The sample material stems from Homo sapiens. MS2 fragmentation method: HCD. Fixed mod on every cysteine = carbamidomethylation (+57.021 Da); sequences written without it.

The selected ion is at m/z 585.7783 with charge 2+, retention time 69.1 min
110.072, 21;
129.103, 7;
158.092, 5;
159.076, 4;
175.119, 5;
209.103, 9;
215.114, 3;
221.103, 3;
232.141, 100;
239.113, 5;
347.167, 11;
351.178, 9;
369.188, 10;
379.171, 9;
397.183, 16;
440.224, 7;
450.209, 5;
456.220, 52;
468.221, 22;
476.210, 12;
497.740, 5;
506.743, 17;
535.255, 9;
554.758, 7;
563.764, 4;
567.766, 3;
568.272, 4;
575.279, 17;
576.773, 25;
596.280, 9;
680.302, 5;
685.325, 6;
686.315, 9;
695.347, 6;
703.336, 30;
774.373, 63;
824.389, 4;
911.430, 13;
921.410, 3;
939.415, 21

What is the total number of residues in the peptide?
11 residues.

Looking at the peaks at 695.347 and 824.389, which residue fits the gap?
Subtraction gives 129.042, which matches the residue mass of glutamate (E) (129.043).

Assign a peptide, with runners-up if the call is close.
TGTHAQVEDGR
Confidence: 99%

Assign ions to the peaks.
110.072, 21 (H immonium);
129.103, 7 (?);
158.092, 5 (y1-NH3);
159.076, 4 (b2);
175.119, 5 (y1);
209.103, 9 (internal HA);
215.114, 3 (y2-NH3);
221.103, 3 (internal TH-H2O);
232.141, 100 (y2);
239.113, 5 (internal TH);
347.167, 11 (y3);
351.178, 9 (?);
369.188, 10 (a4);
379.171, 9 (b4-H2O);
397.183, 16 (b4);
440.224, 7 (a5);
450.209, 5 (b5-H2O);
456.220, 52 (y8++);
468.221, 22 (b5);
476.210, 12 (y4);
497.740, 5 (y9-H2O++);
506.743, 17 (y9++);
535.255, 9 (y10++);
554.758, 7 (?);
563.764, 4 (?);
567.766, 3 (?);
568.272, 4 (?);
575.279, 17 (y5);
576.773, 25 (precursor-H2O++);
596.280, 9 (b6);
680.302, 5 (?);
685.325, 6 (y6-H2O);
686.315, 9 (y6-NH3);
695.347, 6 (b7);
703.336, 30 (y6);
774.373, 63 (y7);
824.389, 4 (b8);
911.430, 13 (y8);
921.410, 3 (b9-H2O);
939.415, 21 (b9)

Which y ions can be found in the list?
y1, y2, y3, y4, y5, y6, y7, y8, y9 and y10.